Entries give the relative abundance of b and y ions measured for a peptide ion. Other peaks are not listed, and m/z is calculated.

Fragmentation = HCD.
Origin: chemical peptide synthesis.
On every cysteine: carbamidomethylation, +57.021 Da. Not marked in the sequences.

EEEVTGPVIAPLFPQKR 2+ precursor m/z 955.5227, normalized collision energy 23
175.119;1300 = y1
388.135;3501 = b3
528.325;5298 = y4
588.251;1200 = b5
633.390;2700 = y11²⁺
645.273;2400 = b6
661.901;3899 = y12²⁺
712.425;6401 = y13²⁺
761.959;1300 = y14²⁺
826.480;3501 = y15²⁺
841.394;2800 = b8
885.531;10000 = y7
891.001;900 = y16²⁺
954.478;3999 = b9
1025.515;4600 = b10
1069.652;3799 = y9
1265.773;7100 = y11
1322.794;4099 = y12
1423.842;4299 = y13

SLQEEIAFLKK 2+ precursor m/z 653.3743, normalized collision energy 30
147.113;3091 = y1
201.123;6729 = b2
275.208;3455 = y2
329.182;3091 = b3
388.292;2363 = y3
458.225;1637 = b4
489.287;182 = y8²⁺
553.316;5635 = y9²⁺
587.267;1273 = b5
606.397;5454 = y5
609.858;2181 = y10²⁺
700.351;728 = b6
719.481;4182 = y6
771.388;728 = b7
848.524;5093 = y7
918.457;364 = b8
977.567;10000 = y8
1031.541;182 = b9
1105.625;6362 = y9

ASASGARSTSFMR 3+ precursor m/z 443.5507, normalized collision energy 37
159.076;3899 = b2
175.119;10000 = y1
227.118;400 = y3²⁺
306.159;500 = y2
453.228;700 = y3
478.243;300 = y8²⁺
506.753;2200 = y9²⁺
540.260;1200 = y4
550.269;6602 = y10²⁺
585.788;4700 = y11²⁺
629.304;5298 = y12²⁺
641.308;1100 = y5
728.340;3501 = y6

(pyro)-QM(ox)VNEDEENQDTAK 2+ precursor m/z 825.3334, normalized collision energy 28
147.113;1700 = y1
218.150;2100 = y2
259.075;9702 = b2
319.198;2200 = y3
358.143;3701 = b3
434.225;3101 = y4
472.186;2800 = b4
562.283;1700 = y5
601.229;5601 = b5
646.766;1000 = y11²⁺
676.326;4700 = y6
696.300;700 = y12²⁺
716.256;1100 = b6
805.369;4399 = y7
845.298;300 = b7
934.411;4399 = y8
974.341;300 = b8
1049.438;10000 = y9
1178.481;4099 = y10
1216.442;500 = b10
1292.524;3501 = y11
1391.592;400 = y12

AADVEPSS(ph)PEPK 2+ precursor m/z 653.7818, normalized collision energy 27
143.081;2000 = b2
147.113;1000 = y1
244.166;4299 = y2
258.108;10000 = b3
357.177;3701 = b4
411.176;2300 = y7²⁺
470.261;1801 = y4
486.219;3799 = b5
821.344;5898 = y7
950.387;2100 = y8
1049.455;1200 = y9
1164.482;1300 = y10

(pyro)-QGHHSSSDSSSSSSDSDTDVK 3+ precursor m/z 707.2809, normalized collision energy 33
147.113;1500 = y1
246.181;5000 = y2
306.120;600 = b3
309.125;900 = b6²⁺
361.208;1600 = y3
410.154;8701 = b8²⁺
443.179;3301 = b4
453.670;6699 = b9²⁺
462.256;2900 = y4
497.186;2900 = b10²⁺
530.211;1801 = b5
577.283;1400 = y5
617.243;1400 = b6
664.315;5400 = y6
704.275;900 = b7
779.342;7002 = y7
819.302;7402 = b8
866.374;10000 = y8
906.334;3301 = b9
953.406;9502 = y9
993.366;2400 = b10
1040.438;5801 = y10
1127.470;2600 = y11
1214.502;700 = y12

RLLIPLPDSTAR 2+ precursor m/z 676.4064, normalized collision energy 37
175.119;4399 = y1
246.156;500 = y2
270.192;600 = b2
323.661;200 = y6²⁺
347.204;300 = y3
383.277;1100 = b3
428.730;100 = y8²⁺
434.236;10000 = y4
496.361;3101 = b4
549.263;300 = y5
593.413;200 = b5
646.315;1600 = y6
706.497;3601 = b6
759.400;300 = y7
803.550;100 = b7
856.452;6602 = y8
918.577;5098 = b8
969.536;1000 = y9
1005.609;300 = b9
1082.620;1400 = y10
1106.657;400 = b10
1177.694;500 = b11
1195.704;1801 = y11

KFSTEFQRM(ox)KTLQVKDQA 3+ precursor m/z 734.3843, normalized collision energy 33
218.114;3201 = y2
276.171;4800 = b2
333.140;2800 = y3
363.203;1200 = b3
461.235;8398 = y4
464.250;400 = b4
512.764;800 = b8²⁺
560.304;3601 = y5
586.282;400 = b9²⁺
593.293;800 = b5
650.329;2800 = b10²⁺
667.366;800 = y11²⁺
688.362;2000 = y6
700.853;1200 = b11²⁺
757.395;2000 = b12²⁺
801.446;1600 = y7
804.930;1600 = y13²⁺
821.424;3601 = b13²⁺
868.420;800 = b7
869.451;1600 = y14²⁺
870.959;6001 = b14²⁺
902.494;1200 = y8
919.975;3201 = y15²⁺
935.006;2000 = b15²⁺
963.491;10000 = y16²⁺
992.520;2800 = b16²⁺
1024.521;1200 = b8
1037.025;6001 = y17²⁺

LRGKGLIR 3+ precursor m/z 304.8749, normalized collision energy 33
175.119;10000 = y1
256.669;900 = b5²⁺
270.192;1899 = b2
288.203;8198 = y2
327.214;500 = b3
400.267;900 = y7²⁺
401.287;1801 = y3
455.309;1300 = b4
458.309;5200 = y4
512.330;900 = b5
643.425;500 = y6

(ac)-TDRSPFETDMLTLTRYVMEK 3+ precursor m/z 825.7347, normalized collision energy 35
147.113;3501 = y1
276.155;1801 = y2
300.143;500 = b5²⁺
407.196;2500 = y3
415.194;1500 = b3
438.198;1600 = b7²⁺
488.722;700 = b8²⁺
502.226;2100 = b4
506.264;300 = y4
520.284;500 = y8²⁺
546.236;800 = b9²⁺
570.808;1200 = y9²⁺
627.350;400 = y10²⁺
669.328;500 = y5
692.870;1500 = y11²⁺
718.822;700 = b12²⁺
746.347;3101 = b6
875.389;3201 = b7
903.938;1400 = b15²⁺
926.476;2500 = y7
976.437;800 = b8
985.470;1500 = b16²⁺
1035.004;3000 = b17²⁺
1039.560;2100 = y8
1091.464;10000 = b9
1100.524;3301 = b18²⁺
1140.608;5000 = y9
1165.046;2800 = b19²⁺
1222.505;3301 = b10
1253.692;1899 = y10
1335.589;500 = b11

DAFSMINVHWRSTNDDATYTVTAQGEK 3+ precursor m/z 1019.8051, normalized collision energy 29
147.113;3333 = y1
187.071;3333 = b2
333.177;4443 = y3
334.140;4443 = b3
421.172;3333 = b4
461.235;2222 = y4
532.273;4443 = y5
633.320;4443 = y6
732.389;2222 = y7
833.436;4443 = y8
878.408;2222 = b8
928.935;4443 = y17²⁺
945.415;3333 = b16²⁺
996.500;4443 = y9
1015.467;2222 = b9
1021.974;7778 = y18²⁺
1090.504;10000 = y19²⁺
1097.547;2222 = y10
1140.038;3333 = y20²⁺
1168.584;3333 = y11
1197.059;8887 = y21²⁺
1253.601;5557 = y22²⁺
1283.611;2222 = y12
1319.122;2222 = y23²⁺
1362.638;5557 = y24²⁺

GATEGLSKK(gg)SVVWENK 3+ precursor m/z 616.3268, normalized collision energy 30
129.066;1000 = b2
147.113;500 = y1
230.114;1500 = b3
261.156;1801 = y2
338.177;200 = y5²⁺
359.156;200 = b4
390.198;900 = y3
416.178;100 = b5
529.262;300 = b6
537.283;100 = b10²⁺
552.296;500 = y8²⁺
576.278;2500 = y4
586.817;200 = b11²⁺
616.343;2900 = y9²⁺
636.351;100 = b12²⁺
659.859;3000 = y10²⁺
675.346;2800 = y5
716.401;1700 = y11²⁺
744.912;10000 = y12²⁺
774.414;800 = y6
793.912;200 = b14²⁺
809.433;4199 = y13²⁺
859.957;3701 = y14²⁺
861.446;1400 = y7
1073.559;100 = b10
1103.584;600 = y8
1271.695;100 = b12
1318.711;100 = y10

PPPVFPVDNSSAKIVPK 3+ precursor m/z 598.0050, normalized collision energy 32
147.113;2598 = y1
195.113;1818 = b2
244.166;10000 = y2
343.234;1039 = y3
371.745;390 = y7²⁺
391.234;909 = b4
415.261;779 = y8²⁺
456.318;649 = y4
472.282;1559 = y9²⁺
529.796;260 = y10²⁺
538.302;7402 = b5
584.413;649 = y5
627.856;3896 = y12²⁺
655.450;1039 = y6
725.390;1559 = b14²⁺
734.424;1169 = b7
742.482;1169 = y7
774.925;1688 = b15²⁺
799.451;2986 = y15²⁺
829.514;779 = y8
847.977;1428 = y16²⁺
849.451;2208 = b8
1058.584;1428 = y10
1208.595;390 = b12
1254.705;1559 = y12

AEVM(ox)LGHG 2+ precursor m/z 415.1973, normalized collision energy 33
201.087;10000 = b2
213.098;7700 = y2
265.623;700 = y5²⁺
270.120;6699 = y3
300.155;1000 = b3
315.157;1000 = y6²⁺
383.204;5698 = y4
447.191;200 = b4
530.239;6201 = y5
629.308;4700 = y6
758.350;600 = y7